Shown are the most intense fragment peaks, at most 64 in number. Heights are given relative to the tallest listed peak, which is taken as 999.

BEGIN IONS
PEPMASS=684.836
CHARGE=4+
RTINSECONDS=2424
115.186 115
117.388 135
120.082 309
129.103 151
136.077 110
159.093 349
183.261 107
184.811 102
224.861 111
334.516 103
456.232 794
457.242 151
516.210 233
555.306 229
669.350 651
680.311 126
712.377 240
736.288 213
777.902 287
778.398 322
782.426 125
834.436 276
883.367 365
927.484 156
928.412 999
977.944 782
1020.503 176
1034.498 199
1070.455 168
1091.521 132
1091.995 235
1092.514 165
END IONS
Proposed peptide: RDEDGYFWIMGRVDDVINVSGHR [99%]
Mods: none; Molecular formula: C119H178N36O37S; Calculated mass: 2735.2874 Da; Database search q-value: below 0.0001; Observed mass: 2735.315 Da
Interpreted peaks: [(120.08, "imm. F"), (136.08, "imm. Y"), (159.09, "imm. W"), (456.23, "y4"), (516.21, "b4"), (555.31, "y5"), (669.35, "y6"), (712.38, "y13^2"), (736.29, "b6"), (777.90, "y14^2"), (778.40, "y14^2 isotope"), (782.43, "y7"), (834.44, "y15^2"), (883.37, "b7"), (927.48, "y16^2"), (928.41, "b15^2"), (977.94, "b16^2"), (1034.50, "b17^2"), (1091.52, "b18^2")]

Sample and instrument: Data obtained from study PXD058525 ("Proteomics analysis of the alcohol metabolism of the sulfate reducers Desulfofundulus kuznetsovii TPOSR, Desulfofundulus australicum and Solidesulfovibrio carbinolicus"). Sample conditions: material: cells; genotype: wild type; treatment: electron donor: ethanol; dose: 20 mM; medium: sulfate basal medium with cobalt and vitamin B12; time: mid-exponential phase. Cleaved with trypsin. The measurements used Orbitrap Exploris 480 as the mass spectrometer and HCD for fragmentation.